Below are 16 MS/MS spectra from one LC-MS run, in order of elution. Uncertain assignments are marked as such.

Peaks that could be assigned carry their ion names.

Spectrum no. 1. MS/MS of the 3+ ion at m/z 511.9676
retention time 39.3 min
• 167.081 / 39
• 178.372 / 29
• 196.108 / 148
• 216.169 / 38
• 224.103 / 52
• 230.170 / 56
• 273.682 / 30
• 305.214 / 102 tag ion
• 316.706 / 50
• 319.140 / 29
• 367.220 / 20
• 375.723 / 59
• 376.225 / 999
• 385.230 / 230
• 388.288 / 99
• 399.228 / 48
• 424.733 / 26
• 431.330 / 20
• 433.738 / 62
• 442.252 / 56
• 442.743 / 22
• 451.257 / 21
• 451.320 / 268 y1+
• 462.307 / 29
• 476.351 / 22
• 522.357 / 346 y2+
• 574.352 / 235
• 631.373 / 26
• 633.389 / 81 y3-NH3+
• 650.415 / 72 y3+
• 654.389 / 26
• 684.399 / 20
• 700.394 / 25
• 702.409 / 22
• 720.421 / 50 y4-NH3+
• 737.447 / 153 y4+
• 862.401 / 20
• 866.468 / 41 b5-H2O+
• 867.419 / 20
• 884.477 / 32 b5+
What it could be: {"[TMTpro]-VVT[Phospho]ISQAK[TMTpro]": 0.70, "[TMTpro]-VVT[Phospho]IQSAK[TMTpro]": 0.05}
The order of two neighbouring residues is in doubt.
Observed mass: 1532.881 Da

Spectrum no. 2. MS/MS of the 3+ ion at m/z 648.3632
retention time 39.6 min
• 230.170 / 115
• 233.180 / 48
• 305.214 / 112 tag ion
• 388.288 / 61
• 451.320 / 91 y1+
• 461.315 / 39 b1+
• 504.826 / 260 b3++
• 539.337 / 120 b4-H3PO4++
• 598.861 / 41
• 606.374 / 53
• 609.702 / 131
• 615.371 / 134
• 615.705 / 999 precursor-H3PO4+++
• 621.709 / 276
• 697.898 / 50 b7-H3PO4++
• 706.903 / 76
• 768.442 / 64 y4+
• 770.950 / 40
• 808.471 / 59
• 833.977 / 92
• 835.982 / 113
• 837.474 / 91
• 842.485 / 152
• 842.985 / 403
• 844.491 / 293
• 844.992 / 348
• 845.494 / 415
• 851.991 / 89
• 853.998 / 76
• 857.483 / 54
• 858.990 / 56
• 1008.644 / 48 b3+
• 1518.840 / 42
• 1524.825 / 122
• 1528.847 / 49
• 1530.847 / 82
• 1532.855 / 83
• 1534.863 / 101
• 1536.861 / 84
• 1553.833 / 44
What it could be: {"[TMTpro]-RK[TMTpro]DS[Phospho]TSEK[TMTpro]": 0.98}
Formula: C61[13C]21H143N16[15N]6O28P | Cleavages seen: 4 of 7 | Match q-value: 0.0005 | Protein: Syntaxin-18 (Stx18, Q8VDS8) | Location: 177-184 | Observed mass: 1942.068 Da

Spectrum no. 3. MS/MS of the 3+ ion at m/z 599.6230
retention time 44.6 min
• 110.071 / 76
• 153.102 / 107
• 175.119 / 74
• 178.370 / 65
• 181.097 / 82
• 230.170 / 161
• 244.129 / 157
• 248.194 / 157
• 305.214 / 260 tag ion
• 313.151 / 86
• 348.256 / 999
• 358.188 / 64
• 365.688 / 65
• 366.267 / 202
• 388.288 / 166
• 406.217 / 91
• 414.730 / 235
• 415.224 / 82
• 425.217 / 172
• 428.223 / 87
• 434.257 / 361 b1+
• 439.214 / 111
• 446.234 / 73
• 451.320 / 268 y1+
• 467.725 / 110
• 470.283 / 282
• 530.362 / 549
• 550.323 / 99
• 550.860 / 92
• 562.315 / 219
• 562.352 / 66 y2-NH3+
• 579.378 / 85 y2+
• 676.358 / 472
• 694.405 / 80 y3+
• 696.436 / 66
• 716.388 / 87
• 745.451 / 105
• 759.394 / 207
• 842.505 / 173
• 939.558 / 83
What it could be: {"[TMTpro]-ESS[Phospho]ASEGADQK[TMTpro]": 0.45, "[TMTpro]-ES[Phospho]SASEGADQK[TMTpro]": 0.25, "[TMTpro]-ESSAS[Phospho]EGADQK[TMTpro]": 0.25}
Same sequence; the site is what is uncertain.
Observed mass: 1795.847 Da

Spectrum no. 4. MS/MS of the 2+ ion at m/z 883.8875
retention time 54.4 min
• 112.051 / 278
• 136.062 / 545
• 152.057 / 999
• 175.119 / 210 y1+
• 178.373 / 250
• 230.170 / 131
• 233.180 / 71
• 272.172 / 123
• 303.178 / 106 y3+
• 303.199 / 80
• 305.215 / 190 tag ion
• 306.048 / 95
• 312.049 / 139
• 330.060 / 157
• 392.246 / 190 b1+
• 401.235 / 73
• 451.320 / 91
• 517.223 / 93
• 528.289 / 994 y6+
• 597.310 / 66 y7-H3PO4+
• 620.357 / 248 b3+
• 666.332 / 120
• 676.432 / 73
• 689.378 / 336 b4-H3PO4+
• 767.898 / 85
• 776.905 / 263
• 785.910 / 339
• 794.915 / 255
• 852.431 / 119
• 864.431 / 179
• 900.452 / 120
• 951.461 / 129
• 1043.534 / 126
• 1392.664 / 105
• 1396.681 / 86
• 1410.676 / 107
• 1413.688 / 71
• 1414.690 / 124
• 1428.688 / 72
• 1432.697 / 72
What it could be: {"[TMTpro]-SLDS[Phospho]PTSS[Phospho]PGAGAR": 0.90, "[TMTpro]-SLDSPTS[Phospho]S[Phospho]PGAGAR": 0.05}
Same sequence; the site is what is uncertain.
Formula: C60[13C]7H114N18[15N]2O31P2 | Cleavages seen: 5 of 13 | Protein: GEM-interacting protein (Gmip, Q6PGG2) | Location: 433-446 | Observed mass: 1765.760 Da

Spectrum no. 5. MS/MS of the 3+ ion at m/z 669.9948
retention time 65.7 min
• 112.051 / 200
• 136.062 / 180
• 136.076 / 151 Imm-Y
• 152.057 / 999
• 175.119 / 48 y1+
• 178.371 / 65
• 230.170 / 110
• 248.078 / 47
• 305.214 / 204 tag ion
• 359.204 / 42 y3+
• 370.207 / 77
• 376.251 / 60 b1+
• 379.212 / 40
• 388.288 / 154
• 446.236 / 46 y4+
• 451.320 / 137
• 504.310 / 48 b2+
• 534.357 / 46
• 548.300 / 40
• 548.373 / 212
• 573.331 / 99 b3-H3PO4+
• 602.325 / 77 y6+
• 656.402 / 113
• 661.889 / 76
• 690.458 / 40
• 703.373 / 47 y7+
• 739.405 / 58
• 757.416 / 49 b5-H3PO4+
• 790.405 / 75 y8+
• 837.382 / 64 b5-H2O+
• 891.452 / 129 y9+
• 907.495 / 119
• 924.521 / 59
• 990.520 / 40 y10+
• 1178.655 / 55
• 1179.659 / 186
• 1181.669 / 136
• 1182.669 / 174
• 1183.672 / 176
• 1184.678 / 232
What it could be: {"[TMTpro]-AQS[Phospho]PSYVTSTGVSPSR": 0.98}
Formula: C76[13C]7H136N21[15N]2O32P | Cleavages seen: 10 of 15 | Protein: Plakophilin-4 (Pkp4, Q68FH0) | Location: 218-233 | Observed mass: 2006.963 Da

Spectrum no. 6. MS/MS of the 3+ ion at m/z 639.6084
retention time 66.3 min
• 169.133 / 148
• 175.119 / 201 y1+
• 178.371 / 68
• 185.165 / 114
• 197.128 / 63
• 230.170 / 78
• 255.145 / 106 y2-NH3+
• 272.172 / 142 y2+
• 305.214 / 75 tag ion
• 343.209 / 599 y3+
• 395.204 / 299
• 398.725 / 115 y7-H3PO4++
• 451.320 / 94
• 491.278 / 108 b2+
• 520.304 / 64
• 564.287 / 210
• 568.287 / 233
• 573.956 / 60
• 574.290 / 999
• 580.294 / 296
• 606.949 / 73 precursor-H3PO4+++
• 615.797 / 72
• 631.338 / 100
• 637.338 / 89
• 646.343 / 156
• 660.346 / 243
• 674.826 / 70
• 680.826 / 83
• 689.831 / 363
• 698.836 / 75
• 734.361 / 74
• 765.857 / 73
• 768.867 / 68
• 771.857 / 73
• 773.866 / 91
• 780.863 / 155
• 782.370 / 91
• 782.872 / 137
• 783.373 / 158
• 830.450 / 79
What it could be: {"[TMTpro]-GES[Phospho]SYDRLS[Phospho]DAPR": 0.35, "[TMTpro]-GESS[Phospho]YDRLS[Phospho]DAPR": 0.30, "[TMTpro]-GESSY[Phospho]DRLS[Phospho]DAPR": 0.10, "[TMTpro]-GES[Phospho]S[Phospho]YDRLSDAPR": 0.05}
Same sequence; the site is what is uncertain.
Protein: Melanoma inhibitory activity protein 2 (Mia2, Q91ZV0) | Location: 1170-1182 | Observed mass: 1915.803 Da

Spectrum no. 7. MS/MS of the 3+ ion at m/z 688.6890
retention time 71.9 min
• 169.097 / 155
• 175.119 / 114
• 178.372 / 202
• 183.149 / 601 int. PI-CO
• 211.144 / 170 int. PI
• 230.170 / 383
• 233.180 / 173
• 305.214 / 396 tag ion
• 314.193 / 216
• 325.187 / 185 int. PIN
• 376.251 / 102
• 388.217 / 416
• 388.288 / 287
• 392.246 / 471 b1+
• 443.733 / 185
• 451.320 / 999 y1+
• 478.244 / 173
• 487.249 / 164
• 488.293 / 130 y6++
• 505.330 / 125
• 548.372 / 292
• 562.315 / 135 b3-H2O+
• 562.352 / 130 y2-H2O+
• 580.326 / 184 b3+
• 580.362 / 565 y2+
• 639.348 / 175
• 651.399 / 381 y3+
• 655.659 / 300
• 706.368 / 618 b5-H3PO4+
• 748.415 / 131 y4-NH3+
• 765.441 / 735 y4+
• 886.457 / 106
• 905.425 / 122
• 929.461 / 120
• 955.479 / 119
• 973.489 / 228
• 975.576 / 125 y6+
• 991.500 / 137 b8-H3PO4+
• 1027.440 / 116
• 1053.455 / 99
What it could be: {"[TMTpro]-SSTGS[Phospho]PTSPINAEK[TMTpro]": 0.95}
Formula: C72[13C]14H145N18[15N]4O33P | Cleavages seen: 7 of 13 | Observed mass: 2063.045 Da

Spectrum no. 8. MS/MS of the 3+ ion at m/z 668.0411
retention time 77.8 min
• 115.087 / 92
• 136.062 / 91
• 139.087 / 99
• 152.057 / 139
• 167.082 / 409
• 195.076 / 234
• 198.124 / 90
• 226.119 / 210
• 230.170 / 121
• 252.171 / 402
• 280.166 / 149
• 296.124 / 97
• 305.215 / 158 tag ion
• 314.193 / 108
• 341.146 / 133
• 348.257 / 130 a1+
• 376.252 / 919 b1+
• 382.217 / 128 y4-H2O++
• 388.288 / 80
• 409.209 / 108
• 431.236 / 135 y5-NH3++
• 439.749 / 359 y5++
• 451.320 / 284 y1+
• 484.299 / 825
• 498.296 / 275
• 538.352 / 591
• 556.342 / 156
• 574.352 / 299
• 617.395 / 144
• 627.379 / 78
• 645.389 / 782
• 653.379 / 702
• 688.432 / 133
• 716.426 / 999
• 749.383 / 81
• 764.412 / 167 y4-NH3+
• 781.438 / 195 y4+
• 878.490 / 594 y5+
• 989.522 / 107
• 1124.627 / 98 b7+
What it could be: {"[TMTpro]-AHFPNPRPDTNK[TMTpro]": 0.90}
Formula: C77[13C]14H142N22[15N]4O24 | Cleavages seen: 4 of 11 | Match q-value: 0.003 | Protein: Centrosomal protein of 85 kDa (Cep85, Q8BMK0) | Location: 204-215 | Observed mass: 2001.101 Da

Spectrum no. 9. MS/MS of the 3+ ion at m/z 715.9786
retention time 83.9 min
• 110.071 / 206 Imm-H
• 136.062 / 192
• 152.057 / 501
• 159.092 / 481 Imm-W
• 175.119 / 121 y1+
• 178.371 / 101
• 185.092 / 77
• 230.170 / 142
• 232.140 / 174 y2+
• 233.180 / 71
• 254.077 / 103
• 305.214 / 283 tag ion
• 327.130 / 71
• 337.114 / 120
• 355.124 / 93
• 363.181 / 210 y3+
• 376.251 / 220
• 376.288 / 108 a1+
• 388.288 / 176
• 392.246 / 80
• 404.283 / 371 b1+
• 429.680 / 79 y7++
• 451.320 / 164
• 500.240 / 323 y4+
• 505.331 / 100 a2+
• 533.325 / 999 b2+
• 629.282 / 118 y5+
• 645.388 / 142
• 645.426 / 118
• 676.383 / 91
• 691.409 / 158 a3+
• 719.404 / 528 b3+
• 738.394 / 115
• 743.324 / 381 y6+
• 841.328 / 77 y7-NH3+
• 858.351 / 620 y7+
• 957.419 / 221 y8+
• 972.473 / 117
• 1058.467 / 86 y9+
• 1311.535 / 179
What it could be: {"[TMTpro]-VEWSS[Phospho]DTVDNEHMGR": 0.65, "[TMTpro]-VEWS[Phospho]SDTVDNEHMGR": 0.30}
Same sequence; the site is what is uncertain.
Protein: E3 ubiquitin-protein ligase PPP1R11 (Ppp1r11, Q8K1L5) | Location: 46-60 | Observed mass: 2144.914 Da

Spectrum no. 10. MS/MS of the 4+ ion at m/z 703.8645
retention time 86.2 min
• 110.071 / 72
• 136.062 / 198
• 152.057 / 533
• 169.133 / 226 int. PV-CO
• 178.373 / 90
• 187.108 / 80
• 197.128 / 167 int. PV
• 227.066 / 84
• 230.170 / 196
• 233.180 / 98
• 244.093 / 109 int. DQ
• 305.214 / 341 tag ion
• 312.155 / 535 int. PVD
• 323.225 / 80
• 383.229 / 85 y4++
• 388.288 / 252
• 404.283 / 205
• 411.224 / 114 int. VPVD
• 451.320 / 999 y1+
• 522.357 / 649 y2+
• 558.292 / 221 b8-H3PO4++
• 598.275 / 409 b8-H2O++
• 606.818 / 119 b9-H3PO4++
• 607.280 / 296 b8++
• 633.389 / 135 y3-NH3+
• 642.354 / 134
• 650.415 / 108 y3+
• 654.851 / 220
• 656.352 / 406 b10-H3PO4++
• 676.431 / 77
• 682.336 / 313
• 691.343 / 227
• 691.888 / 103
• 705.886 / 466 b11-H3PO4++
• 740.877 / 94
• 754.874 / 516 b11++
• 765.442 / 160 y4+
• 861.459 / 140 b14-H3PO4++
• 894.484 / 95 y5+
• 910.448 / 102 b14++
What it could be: {"[TMTpro]-GREPSS[Phospho]SQPVVPVDVEDQAK[TMTpro]": 0.35, "[TMTpro]-GREPSSS[Phospho]QPVVPVDVEDQAK[TMTpro]": 0.35, "[TMTpro]-GREPS[Phospho]SSQPVVPVDVEDQAK[TMTpro]": 0.30}
Same sequence; the site is what is uncertain.
Protein: Pre-B-cell leukemia transcription factor-interacting protein 1 (Pbxip1, Q3TVI8) | Location: 160-179 | Observed mass: 2811.429 Da

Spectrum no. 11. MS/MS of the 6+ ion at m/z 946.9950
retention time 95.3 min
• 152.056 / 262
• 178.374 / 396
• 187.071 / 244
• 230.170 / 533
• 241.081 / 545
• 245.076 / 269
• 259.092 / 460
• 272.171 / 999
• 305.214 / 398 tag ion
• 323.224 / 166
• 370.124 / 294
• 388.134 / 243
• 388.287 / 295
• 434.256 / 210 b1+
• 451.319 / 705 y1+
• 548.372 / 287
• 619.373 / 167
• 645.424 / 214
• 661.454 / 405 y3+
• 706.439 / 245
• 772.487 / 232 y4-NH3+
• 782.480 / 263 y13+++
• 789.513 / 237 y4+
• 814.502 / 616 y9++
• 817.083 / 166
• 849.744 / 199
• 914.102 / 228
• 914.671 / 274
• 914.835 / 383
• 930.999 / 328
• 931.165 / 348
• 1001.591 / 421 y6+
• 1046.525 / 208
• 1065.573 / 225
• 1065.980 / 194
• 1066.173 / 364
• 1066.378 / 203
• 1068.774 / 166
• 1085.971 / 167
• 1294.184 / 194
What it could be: {"[TMTpro]-ES[Phospho]EK[TMTpro]SLENETLNK[TMTpro]EEDC[Carbamidomethyl]HS[Phospho]PTSK[TMTpro]PPK[TMTpro]PDQPLK[TMTpro]": 0.15, "[TMTpro]-ESEK[TMTpro]S[Phospho]LENETLNK[TMTpro]EEDC[Carbamidomethyl]HS[Phospho]PTSK[TMTpro]PPK[TMTpro]PDQPLK[TMTpro]": 0.10, "[TMTpro]-ESEK[TMTpro]SLENETLNK[TMTpro]EEDC[Carbamidomethyl]HS[Phospho]PTS[Phospho]K[TMTpro]PPK[TMTpro]PDQPLK[TMTpro]": 0.05}
Same sequence; the site is what is uncertain.
Observed mass: 5675.926 Da

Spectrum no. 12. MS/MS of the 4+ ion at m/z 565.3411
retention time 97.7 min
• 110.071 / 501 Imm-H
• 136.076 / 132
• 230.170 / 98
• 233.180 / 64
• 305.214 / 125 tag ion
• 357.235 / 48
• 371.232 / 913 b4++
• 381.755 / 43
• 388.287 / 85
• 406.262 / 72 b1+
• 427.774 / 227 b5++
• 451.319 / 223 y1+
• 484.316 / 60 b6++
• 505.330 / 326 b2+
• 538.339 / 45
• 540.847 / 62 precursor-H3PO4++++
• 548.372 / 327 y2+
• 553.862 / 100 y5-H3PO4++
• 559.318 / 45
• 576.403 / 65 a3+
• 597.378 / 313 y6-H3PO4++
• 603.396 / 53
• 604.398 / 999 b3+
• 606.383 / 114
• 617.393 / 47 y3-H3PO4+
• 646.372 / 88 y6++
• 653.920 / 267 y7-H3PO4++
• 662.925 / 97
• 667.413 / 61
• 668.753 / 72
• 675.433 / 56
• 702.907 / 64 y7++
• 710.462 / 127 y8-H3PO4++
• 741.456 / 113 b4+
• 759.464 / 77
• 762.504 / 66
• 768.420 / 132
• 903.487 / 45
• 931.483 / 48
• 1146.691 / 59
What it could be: {"[TMTpro]-TVVHLLSGK[TMTpro]S[Phospho]PK[TMTpro]": 0.98}
Formula: C81[13C]21H176N19[15N]6O28P | Cleavages seen: 8 of 11 | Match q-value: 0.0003 | Protein: Treacle protein (Tcof1, O08784) | Location: 145-156 | Observed mass: 2257.335 Da

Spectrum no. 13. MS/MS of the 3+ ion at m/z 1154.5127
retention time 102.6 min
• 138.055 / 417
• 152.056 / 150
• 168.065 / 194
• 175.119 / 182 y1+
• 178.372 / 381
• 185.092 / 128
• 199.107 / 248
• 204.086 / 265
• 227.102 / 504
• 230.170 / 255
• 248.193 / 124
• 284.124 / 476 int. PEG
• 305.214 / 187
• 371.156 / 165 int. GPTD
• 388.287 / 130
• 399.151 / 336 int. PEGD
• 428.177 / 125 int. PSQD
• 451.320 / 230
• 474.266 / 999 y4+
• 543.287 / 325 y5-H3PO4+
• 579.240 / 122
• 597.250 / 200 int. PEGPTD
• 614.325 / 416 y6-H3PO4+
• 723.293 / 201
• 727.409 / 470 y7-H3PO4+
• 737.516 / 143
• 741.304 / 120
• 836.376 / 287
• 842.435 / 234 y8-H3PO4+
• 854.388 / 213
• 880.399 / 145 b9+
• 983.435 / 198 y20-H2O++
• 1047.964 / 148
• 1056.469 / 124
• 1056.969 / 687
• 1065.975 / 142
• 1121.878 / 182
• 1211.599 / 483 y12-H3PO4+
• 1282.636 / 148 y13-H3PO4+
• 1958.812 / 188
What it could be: {"[Acetyl]-ALPEGPTDGSLPEGDSSPSSGTAGPSQDLAS[Phospho]PTTR": 0.90}
Formula: C139H222N39O62P | Cleavages seen: 3 of 34 | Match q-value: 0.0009 | Protein: Calcium binding protein 2 (Cabp2, G5E8W3) | Location: 2-36 | Observed mass: 3460.516 Da

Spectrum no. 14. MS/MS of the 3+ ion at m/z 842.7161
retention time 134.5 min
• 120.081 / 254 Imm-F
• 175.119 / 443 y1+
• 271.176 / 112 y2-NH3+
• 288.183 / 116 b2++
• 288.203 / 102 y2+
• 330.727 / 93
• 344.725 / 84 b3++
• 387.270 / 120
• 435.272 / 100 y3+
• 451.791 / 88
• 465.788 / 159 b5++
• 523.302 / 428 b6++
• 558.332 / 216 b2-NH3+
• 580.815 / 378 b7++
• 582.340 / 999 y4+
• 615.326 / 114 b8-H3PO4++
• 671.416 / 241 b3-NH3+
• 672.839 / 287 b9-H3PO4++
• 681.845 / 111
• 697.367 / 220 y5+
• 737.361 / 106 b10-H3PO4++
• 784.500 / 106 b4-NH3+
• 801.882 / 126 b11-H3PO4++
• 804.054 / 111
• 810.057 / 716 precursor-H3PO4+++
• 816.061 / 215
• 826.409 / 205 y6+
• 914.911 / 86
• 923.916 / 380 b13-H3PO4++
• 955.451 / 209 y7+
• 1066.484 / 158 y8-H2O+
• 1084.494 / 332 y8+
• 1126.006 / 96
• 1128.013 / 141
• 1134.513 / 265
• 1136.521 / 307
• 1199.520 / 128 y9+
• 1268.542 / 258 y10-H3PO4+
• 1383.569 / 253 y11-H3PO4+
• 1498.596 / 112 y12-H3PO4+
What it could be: {"[TMTpro]-RNLLEDDS[Phospho]DEEEDFFLR": 0.99}
Formula: C99[13C]7H162N25[15N]2O42P | Cleavages seen: 14 of 16 | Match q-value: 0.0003 | Protein: Vesicle-associated membrane protein 4 (Vamp4, O70480) | Location: 23-39 | Observed mass: 2525.126 Da

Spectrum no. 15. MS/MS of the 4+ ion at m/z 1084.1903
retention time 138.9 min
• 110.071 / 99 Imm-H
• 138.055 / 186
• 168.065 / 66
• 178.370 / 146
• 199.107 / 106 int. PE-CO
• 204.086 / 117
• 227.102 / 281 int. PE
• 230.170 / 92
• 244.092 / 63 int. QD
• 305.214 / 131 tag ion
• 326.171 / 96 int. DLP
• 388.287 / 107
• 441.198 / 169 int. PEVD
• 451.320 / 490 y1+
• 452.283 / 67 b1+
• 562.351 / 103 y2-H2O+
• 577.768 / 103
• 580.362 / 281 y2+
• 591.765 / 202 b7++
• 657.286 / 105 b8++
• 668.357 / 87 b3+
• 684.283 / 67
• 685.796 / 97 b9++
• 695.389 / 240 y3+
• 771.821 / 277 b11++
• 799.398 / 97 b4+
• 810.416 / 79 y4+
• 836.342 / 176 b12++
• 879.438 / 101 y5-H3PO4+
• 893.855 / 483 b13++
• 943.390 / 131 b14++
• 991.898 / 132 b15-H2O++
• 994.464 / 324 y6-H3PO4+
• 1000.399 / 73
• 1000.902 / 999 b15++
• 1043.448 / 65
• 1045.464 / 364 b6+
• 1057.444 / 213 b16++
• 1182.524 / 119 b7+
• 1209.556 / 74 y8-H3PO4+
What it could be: {"[TMTpro]-FSEMMDHMGGDEDVDLPEVDGADDDSQDS[Phospho]DDEK[TMTpro]": 0.95}
Formula: C160[13C]14H264N39[15N]4O77PS3 | Cleavages seen: 17 of 32 | Protein: Prostaglandin E synthase 3 (Ptges3, Q9R0Q7) | Location: 123-155 | Observed mass: 4332.732 Da

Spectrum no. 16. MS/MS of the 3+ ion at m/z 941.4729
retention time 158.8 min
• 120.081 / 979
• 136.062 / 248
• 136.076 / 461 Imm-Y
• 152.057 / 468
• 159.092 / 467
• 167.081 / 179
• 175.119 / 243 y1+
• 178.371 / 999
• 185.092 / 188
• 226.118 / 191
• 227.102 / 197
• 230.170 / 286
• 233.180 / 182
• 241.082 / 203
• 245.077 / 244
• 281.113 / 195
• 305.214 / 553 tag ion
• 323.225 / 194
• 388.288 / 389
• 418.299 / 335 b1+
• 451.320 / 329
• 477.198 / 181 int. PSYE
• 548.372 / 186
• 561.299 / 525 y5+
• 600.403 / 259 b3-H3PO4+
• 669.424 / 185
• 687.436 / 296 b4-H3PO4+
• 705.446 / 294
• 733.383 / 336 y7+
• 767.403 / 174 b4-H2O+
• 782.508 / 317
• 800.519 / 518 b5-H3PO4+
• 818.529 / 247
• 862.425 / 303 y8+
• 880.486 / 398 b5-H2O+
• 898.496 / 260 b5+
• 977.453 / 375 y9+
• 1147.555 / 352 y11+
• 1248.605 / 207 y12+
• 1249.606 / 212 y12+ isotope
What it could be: {"[TMTpro]-LS[Phospho]ISLPSYESLTGLDEATPTSTR": 0.95}
Formula: C113[13C]7H198N27[15N]2O46P | Cleavages seen: 9 of 22 | Protein: Transmembrane protein 51 (Tmem51, Q99LG1) | Location: 150-172 | Observed mass: 2821.397 Da

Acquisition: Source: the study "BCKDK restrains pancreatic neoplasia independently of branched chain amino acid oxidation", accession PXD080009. The biological material was derived from Mus musculus. Recorded for this sample: material: pancreas tissue; extract: phosphopeptide enrichment (Fe-NTA). Digestion was done with trypsin. Run on Orbitrap Fusion Lumos, fragmented with HCD.